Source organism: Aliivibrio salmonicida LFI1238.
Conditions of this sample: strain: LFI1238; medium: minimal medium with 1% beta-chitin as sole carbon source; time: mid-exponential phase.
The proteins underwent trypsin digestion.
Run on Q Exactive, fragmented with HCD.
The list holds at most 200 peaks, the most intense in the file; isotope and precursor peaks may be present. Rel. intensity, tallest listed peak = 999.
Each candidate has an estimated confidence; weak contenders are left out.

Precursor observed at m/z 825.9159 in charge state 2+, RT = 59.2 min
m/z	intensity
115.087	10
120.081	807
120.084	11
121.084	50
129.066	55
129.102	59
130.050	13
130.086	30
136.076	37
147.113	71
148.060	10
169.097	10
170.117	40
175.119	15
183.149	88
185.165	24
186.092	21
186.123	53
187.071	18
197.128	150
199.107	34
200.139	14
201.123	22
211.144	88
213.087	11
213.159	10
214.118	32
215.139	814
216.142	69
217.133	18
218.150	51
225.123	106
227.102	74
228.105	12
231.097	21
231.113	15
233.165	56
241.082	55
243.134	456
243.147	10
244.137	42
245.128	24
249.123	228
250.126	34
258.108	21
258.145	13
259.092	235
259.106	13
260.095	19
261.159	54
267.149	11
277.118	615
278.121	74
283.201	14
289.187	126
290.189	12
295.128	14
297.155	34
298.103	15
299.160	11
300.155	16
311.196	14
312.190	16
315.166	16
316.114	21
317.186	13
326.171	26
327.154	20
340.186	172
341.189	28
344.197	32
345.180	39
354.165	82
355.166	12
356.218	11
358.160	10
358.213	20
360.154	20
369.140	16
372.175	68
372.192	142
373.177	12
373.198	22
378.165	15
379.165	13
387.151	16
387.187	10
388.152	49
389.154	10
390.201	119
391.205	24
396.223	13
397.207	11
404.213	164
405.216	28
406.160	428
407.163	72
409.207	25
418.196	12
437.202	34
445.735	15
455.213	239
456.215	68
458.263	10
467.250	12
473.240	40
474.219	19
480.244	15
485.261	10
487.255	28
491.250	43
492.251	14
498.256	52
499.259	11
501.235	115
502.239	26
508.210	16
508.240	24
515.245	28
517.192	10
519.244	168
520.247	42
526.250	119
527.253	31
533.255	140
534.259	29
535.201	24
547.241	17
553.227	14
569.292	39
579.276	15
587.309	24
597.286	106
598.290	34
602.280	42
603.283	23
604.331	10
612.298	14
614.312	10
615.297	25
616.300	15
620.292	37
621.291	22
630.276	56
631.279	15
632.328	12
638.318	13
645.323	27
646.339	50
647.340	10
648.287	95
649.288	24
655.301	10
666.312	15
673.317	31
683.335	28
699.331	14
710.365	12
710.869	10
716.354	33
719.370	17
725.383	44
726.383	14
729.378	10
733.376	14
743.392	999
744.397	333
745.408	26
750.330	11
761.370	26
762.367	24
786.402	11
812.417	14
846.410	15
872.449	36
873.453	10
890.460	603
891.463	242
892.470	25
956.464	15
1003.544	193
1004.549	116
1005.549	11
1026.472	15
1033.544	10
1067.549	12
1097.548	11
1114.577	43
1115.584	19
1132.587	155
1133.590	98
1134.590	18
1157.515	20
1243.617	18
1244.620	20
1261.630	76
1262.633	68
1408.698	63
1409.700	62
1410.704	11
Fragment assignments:
| m/z | ion |
|---|---|
| 120.081 | imm F |
| 121.084 | imm F isotope |
| 129.102 | y1-H2O |
| 130.086 | y1-NH3 |
| 147.113 | y1 |
| 183.149 | PL-CO internal |
| 187.071 | DA internal |
| 200.139 | y2-H2O |
| 201.123 | y2-NH3 |
| 211.144 | PL internal |
| 215.139 | a2 |
| 216.142 | a2 isotope |
| 217.133 | FP-CO internal |
| 218.150 | y2 |
| 225.123 | b2-H2O |
| 231.097 | EE-CO internal |
| 233.165 | IF-CO internal |
| 241.082 | EE-H2O internal |
| 243.134 | b2 |
| 244.137 | b2 isotope |
| 245.128 | FP internal |
| 249.123 | FE-CO internal |
| 250.126 | FE-CO internal isotope |
| 258.108 | DAA internal |
| 259.092 | EE internal |
| 259.106 | FE-H2O internal |
| 260.095 | EE internal isotope |
| 261.159 | IF internal |
| 277.118 | FE internal |
| 278.121 | FE internal isotope |
| 289.187 | y3 |
| 290.189 | y3 isotope |
| 298.103 | EDA-H2O internal |
| 316.114 | EDA internal |
| 340.186 | PLE internal |
| 341.189 | PLE internal isotope |
| 354.165 | EEL-H2O internal |
| 355.166 | EEL-H2O internal isotope |
| 358.160 | LED internal |
| 358.213 | LFP internal |
| 372.175 | EEL internal |
| 372.192 | b3-H2O |
| 373.177 | EEL internal isotope |
| 373.198 | b3-H2O isotope |
| 387.151 | EDAA internal |
| 387.187 | y4-NH3 |
| 388.152 | FEE-H2O internal |
| 389.154 | FEE-H2O internal isotope |
| 390.201 | b3 |
| 391.205 | b3 isotope |
| 404.213 | y4 |
| 405.216 | y4 isotope |
| 406.160 | FEE internal |
| 407.163 | FEE internal isotope |
| 445.735 | y8++ |
| 455.213 | PLED internal |
| 456.215 | PLED internal isotope |
| 487.255 | ELFP internal |
| 491.250 | a4 |
| 492.251 | a4 isotope |
| 501.235 | b4-H2O |
| 502.239 | b4-H2O isotope |
| 515.245 | y5-H2O |
| 519.244 | b4 |
| 520.247 | b4 isotope |
| 526.250 | PLEDA internal |
| 527.253 | PLEDA internal isotope |
| 533.255 | y5 |
| 534.259 | y5 isotope |
| 597.286 | PLEDAA internal |
| 598.290 | PLEDAA internal isotope |
| 620.292 | a5 |
| 621.291 | a5 isotope |
| 630.276 | b5-H2O |
| 631.279 | b5-H2O isotope |
| 646.339 | y6 |
| 647.340 | y6 isotope |
| 648.287 | b5 |
| 649.288 | b5 isotope |
| 725.383 | y7-H2O |
| 726.383 | y7-H2O isotope |
| 733.376 | a6 |
| 743.392 | y7 |
| 744.397 | y7 isotope |
| 761.370 | b6 |
| 762.367 | b6 isotope |
| 872.449 | y8-H2O |
| 873.453 | y8-H2O isotope |
| 890.460 | y8 |
| 891.463 | y8 isotope |
| 892.470 | y8 2nd isotope |
| 1003.544 | y9 |
| 1004.549 | y9 isotope |
| 1005.549 | y9 2nd isotope |
| 1114.577 | y10-H2O |
| 1115.584 | y10-H2O isotope |
| 1132.587 | y10 |
| 1133.590 | y10 isotope |
| 1134.590 | y10 2nd isotope |
| 1243.617 | y11-H2O |
| 1244.620 | y11-H2O isotope |
| 1261.630 | y11 |
| 1262.633 | y11 isotope |
| 1408.698 | y12 |
| 1409.700 | y12 isotope |
| 1410.704 | y12 2nd isotope |
Shortlist:
1) EIFEELFPLEDAAK [99%]
Modified residues: none | Chemical formula: C77H115N15O25 | Calculated monoisotopic mass: 1649.8189 Da | Intensity explained: 84% | Bonds covered: 12 of 13 | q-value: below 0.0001 | Organism: Aliivibrio salmonicida | Residues the ladder does not order: E1-I2